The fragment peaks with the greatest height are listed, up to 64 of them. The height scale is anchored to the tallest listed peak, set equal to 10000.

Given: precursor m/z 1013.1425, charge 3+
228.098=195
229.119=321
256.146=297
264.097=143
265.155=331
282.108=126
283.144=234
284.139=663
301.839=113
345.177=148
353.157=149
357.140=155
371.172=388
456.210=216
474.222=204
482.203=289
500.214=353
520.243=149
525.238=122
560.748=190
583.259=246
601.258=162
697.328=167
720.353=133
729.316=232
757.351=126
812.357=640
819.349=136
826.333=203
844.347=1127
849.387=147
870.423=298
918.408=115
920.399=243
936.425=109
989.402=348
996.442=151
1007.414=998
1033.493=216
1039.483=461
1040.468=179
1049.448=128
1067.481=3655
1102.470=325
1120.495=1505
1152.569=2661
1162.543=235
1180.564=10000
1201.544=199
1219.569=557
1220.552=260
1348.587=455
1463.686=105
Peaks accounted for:
m/z 229.119: internal-VE
m/z 256.146: internal-PW-CO
m/z 265.155: y2
m/z 283.144: a2
m/z 284.139: internal-PW
m/z 345.177: internal-STGV
m/z 371.172: internal-PWS
m/z 500.214: internal-PWSE
m/z 525.238: b9-H2O^2
m/z 601.258: internal-PWSET
m/z 697.328: b5
m/z 720.353: y7-H2O
m/z 812.357: b6
m/z 996.442: b8
m/z 1039.483: a9
m/z 1067.481: b9
m/z 1152.569: a10
m/z 1162.543: b10-H2O
m/z 1180.564: b10
m/z 1463.686: b12
Peptide call: FYTERDPSAIPWSETGADYIVESTGVF 90%
Molecular formula: C139H197N31O46; Theoretical neutral mass: 3036.4029 Da; Share of listed intensity explained: 68%; Backbone bonds with an ion: 7 of 26; Protein's organism: Sordaria macrospora; Observed mass: 3036.406 Da; Termini: one end was not made by the enzyme

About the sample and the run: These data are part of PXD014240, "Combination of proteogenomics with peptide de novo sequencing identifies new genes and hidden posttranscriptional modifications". The sample was taken from Sordaria macrospora. Experimental condition: strain: R19027 (wild type); genotype: wild type; genome: PRJNA391581; material: mycelium; time: 7 days; medium: BMM liquid medium; method: trypsin digestion, pH 8. Digestion of the proteins employed trypsin.